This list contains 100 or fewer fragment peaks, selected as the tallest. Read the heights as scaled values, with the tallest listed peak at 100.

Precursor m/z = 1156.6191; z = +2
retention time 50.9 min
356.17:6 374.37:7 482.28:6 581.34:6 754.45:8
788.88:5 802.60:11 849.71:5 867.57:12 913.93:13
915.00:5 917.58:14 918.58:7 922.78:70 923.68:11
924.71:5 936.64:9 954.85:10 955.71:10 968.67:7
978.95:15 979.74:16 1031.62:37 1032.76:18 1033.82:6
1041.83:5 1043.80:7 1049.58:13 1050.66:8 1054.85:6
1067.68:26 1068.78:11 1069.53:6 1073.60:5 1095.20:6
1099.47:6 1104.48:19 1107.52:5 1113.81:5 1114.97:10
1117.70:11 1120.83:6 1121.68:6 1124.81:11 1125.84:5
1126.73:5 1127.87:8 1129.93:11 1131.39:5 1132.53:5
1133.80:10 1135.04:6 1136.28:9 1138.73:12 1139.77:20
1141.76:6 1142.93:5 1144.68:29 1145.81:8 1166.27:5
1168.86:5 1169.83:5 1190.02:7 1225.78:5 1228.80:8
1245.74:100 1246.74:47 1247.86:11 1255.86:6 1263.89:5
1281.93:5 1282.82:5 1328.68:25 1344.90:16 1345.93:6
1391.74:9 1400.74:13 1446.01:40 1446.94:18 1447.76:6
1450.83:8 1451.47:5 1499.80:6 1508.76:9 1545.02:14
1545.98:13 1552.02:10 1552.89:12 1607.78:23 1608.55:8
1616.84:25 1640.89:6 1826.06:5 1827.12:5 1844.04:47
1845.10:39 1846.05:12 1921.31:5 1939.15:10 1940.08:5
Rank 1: no reliable match
Observed mass: 2311.224 Da

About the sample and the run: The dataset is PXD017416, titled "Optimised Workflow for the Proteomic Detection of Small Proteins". Sample origin: Bacillus subtilis subsp. subtilis str. 168. Recorded for this sample: strain: 168 trp+; material: cells (intracellular proteins); extract: Lys-C digest; method: LTQ Orbitrap Elite, CID. Peptides were fragmented with CID. Fragment tolerance: 0.5 m/z.